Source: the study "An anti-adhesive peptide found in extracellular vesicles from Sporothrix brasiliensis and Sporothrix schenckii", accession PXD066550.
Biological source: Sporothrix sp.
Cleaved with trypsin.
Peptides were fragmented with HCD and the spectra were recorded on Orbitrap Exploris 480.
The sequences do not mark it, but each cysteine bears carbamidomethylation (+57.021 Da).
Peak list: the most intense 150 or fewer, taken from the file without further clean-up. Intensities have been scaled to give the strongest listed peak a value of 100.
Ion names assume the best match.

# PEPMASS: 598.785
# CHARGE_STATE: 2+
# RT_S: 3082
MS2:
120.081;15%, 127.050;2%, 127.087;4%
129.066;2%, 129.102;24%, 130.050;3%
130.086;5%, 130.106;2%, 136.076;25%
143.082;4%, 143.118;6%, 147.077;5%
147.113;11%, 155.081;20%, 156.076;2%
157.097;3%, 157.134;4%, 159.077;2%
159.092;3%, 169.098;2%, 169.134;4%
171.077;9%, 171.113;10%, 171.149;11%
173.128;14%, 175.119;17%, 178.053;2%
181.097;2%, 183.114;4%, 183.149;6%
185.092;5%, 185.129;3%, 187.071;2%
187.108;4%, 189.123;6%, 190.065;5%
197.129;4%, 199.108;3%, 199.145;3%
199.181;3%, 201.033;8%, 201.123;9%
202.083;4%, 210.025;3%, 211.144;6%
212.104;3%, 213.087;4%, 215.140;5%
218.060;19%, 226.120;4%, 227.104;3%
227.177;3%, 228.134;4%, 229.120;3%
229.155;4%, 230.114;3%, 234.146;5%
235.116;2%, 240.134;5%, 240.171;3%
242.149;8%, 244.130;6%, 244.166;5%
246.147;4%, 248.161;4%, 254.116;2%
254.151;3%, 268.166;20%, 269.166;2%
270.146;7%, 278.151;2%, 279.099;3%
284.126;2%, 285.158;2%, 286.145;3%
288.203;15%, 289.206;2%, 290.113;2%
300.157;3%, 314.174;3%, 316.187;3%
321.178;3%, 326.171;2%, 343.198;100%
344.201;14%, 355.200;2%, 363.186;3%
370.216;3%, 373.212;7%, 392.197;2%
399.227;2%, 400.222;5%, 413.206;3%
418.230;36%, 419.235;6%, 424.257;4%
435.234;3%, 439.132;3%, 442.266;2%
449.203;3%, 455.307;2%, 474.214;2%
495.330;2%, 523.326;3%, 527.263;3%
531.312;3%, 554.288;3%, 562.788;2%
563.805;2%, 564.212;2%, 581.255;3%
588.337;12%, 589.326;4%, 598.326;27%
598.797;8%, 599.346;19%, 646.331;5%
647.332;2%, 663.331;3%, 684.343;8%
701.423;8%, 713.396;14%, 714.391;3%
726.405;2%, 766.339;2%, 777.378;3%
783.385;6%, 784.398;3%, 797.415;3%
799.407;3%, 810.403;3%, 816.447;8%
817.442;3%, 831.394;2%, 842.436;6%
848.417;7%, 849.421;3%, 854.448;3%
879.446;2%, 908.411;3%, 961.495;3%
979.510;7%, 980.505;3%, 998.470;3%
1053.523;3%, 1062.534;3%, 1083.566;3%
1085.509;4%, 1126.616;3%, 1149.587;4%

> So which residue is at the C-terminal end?
Lysine, i.e. K.

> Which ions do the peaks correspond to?
147.113 (y_1 +K), 234.146 (y_2 +S), 321.178 (y_3 +S), 418.230 (y_4 +P), 531.312 (y_5 +L), 588.337 (y_6 +G), 701.423 (y_7 +I), 816.447 (y_8 +D), 979.510 (y_9 +Y), 218.060 (b_2 +GC), 129.102 (y_1-H2O), 130.086 (y_1-NH3), 400.222 (y_4-H2O), 961.495 (y_9-H2O), 190.065 (a_2), 268.166 (int(GLP)), 355.200 (int(GLPS)), 399.227 (int(DIGL)), 439.132 (int(CYD)), 449.203 (int(YDIG)), 136.076 (immonium Y), 130.106 (y_1-H2O isotope), 419.235 (y_4 isotope), 980.505 (y_9 isotope)

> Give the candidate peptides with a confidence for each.
GCYDIGLPSSK
Posterior probability: 0.99